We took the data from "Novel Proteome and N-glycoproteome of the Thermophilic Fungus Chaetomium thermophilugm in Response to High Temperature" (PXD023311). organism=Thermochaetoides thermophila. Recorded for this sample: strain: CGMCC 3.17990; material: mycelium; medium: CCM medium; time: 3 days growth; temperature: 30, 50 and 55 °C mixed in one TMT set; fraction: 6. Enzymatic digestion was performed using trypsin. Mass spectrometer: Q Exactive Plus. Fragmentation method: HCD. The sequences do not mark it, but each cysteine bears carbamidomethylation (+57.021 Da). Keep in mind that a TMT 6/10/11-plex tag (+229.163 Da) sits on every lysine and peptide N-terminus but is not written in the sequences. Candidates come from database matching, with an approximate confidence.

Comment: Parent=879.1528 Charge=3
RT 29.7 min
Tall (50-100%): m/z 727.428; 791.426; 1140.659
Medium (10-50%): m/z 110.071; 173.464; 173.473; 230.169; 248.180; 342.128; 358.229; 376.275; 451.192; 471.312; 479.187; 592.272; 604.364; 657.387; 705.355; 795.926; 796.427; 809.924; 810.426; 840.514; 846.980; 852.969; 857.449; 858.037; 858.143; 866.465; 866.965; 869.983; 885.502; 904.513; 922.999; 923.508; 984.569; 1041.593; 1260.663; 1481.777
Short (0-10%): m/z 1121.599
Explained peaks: 376.275 [y1 +K], 791.426 [y5], 904.513 [y6 +L], 358.229 [b1 +Q], 471.312 [b2 +L], 657.387 [b3 +W], 885.502 [b5 +LD], 984.569 [b6 +V], 1041.593 [b7 +G], 1140.659 [b8 +V], 1481.777 [b11 +PED], 809.924 [b12²⁺ +H], 866.465 [b13²⁺ +I], 922.999 [b14²⁺ +L], 727.428 [y5-CH4SO], 840.514 [y6-CH4SO], 866.965 [y14-H2O²⁺], 342.128 [int PED], 479.187 [int PEDH], 592.272 [int PEDHI], 705.355 [int PEDHIL], 110.071 [imm. H], 230.169 [tag ion], 810.426 [b12²⁺ 13C], 923.508 [b14²⁺ 13C]
Possible identities:
#1 QLWLDVGVPEDHILPGNM(+15.99)K (0.90)
PTMs: oxidation on M18 | Calculated monoisotopic mass: 2634.4245 Da | Bonds covered: 12 of 18 | Taxon: Chaetomium thermophilum | Neutral mass: 2634.437 Da